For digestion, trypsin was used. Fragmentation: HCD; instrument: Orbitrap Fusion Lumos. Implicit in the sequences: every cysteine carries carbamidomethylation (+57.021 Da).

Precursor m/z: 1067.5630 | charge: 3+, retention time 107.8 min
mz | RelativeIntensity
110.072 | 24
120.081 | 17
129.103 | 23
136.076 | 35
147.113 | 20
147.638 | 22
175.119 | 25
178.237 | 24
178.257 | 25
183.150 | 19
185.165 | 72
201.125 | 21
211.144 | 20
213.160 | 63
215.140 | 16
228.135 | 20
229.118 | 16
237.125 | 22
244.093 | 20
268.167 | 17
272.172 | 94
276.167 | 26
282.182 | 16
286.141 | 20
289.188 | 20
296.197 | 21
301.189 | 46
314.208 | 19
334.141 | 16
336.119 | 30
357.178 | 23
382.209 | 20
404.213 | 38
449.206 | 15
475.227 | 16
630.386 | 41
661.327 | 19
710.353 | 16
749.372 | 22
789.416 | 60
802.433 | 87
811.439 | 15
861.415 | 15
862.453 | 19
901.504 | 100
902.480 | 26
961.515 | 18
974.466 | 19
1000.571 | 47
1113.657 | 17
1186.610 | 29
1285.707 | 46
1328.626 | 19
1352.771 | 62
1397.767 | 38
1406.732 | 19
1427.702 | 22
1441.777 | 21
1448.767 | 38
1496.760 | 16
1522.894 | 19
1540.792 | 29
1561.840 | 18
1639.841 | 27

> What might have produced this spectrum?
1. VLTYDSLVTGHPWAVLYGDLVVGDLLDAAK - 0.90

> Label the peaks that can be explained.
- imm. H, 110.072
- y1-H2O, 129.103
- imm. Y, 136.076
- y1, 147.113
- a2, 185.165
- y2-NH3, 201.125
- b2, 213.160
- int(LT), 215.140
- int(DL), 229.118
- int(GDL), 286.141
- y3, 289.188
- b3-H2O, 296.197
- b3, 314.208
- int(YGD), 336.119
- y4, 404.213
- int(LYGD), 449.206
- y6, 630.386
- b6-H2O, 661.327
- y8, 802.433
- y9, 901.504
- y10, 1000.571
- y11, 1113.657
- b11, 1186.610
- y13, 1285.707
- y14, 1448.767
- b14, 1540.792
- y15, 1561.840
- b15, 1639.841

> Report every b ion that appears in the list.
b2, b3, b11, b14 and b15.

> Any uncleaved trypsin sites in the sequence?
No missed sites.

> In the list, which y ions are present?
y1, y3, y4, y6, y8, y9, y10, y11, y13, y14 and y15.